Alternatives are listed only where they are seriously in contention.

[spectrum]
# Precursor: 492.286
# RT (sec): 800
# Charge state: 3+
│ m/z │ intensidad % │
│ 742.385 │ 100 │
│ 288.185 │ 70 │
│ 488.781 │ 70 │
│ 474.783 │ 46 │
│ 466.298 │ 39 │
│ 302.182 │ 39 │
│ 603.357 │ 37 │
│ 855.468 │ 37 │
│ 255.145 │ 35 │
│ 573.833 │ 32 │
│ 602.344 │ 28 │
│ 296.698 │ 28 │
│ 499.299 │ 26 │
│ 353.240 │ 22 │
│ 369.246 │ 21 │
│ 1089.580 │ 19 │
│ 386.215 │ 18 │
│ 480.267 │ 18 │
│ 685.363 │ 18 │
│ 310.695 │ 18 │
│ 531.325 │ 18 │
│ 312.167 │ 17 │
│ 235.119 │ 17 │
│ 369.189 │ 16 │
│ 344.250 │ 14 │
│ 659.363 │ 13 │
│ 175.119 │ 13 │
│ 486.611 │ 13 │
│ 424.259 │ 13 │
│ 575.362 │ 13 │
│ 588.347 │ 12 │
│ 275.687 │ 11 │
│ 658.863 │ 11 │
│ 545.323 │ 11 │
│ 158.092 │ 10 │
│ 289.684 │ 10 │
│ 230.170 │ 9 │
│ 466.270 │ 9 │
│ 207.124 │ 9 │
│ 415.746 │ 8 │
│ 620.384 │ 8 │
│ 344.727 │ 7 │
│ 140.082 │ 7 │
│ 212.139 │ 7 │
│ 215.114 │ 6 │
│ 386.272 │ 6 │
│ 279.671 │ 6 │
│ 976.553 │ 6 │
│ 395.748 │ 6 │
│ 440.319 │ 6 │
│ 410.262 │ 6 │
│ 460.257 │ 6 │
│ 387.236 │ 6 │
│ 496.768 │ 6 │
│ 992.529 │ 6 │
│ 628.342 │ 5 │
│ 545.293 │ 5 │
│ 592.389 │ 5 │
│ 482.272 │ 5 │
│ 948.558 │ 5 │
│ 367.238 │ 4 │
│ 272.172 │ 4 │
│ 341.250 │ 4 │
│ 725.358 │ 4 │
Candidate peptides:
  [+229.1629]-RPHIGGELGGPR, probability 85%
  [+229.1629]-RPHLGGELGGPR, probability 10%
PTMs: a TMT 6/10/11-plex tag on the N-terminus; Chemical formula: C61[13C]4H108N21[15N]O17; Share of listed intensity explained: 68%; Backbone bonds with an ion: 11 of 11; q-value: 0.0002; Observed mass: 1473.836 Da; Stretches of unproven order: none
Matched peaks (best match):
m/z 158.09: y1-NH3
m/z 175.12: y1
m/z 207.12: PH-CO internal
m/z 230.17: tag ion
m/z 235.12: PH internal
m/z 255.15: y2-NH3
m/z 272.17: y2
m/z 302.18: b3-NH3^2
m/z 310.70: b3^2
m/z 312.17: y3-NH3
m/z 367.24: b4^2
m/z 369.19: y4-NH3
m/z 386.22: y4
m/z 386.27: b1
m/z 387.24: b5-NH3^2
m/z 395.75: b5^2
m/z 415.75: b6-NH3^2
m/z 424.26: b6^2
m/z 466.30: b2-NH3
m/z 480.27: b7-NH3^2
m/z 482.27: y5-NH3
m/z 486.61: precursor-NH3^3
m/z 488.78: b7^2
m/z 496.77: y10^2
m/z 499.30: y5
m/z 545.29: y11^2
m/z 545.32: b8^2
m/z 573.83: b9^2
m/z 592.39: a3
m/z 602.34: b10^2
m/z 603.36: b3-NH3
m/z 620.38: b3
m/z 628.34: y6
m/z 685.36: y7
m/z 725.36: y8-NH3
m/z 742.39: y8
m/z 855.47: y9
m/z 948.56: a7
m/z 976.55: b7
m/z 992.53: y10
m/z 1089.58: y11

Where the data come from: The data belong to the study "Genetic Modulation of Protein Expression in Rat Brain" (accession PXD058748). The sample is from Rattus norvegicus. Sample conditions: material: whole brain. Digestion of the proteins employed trypsin. Spectra were acquired by HCD fragmentation; the instrument was Orbitrap Fusion.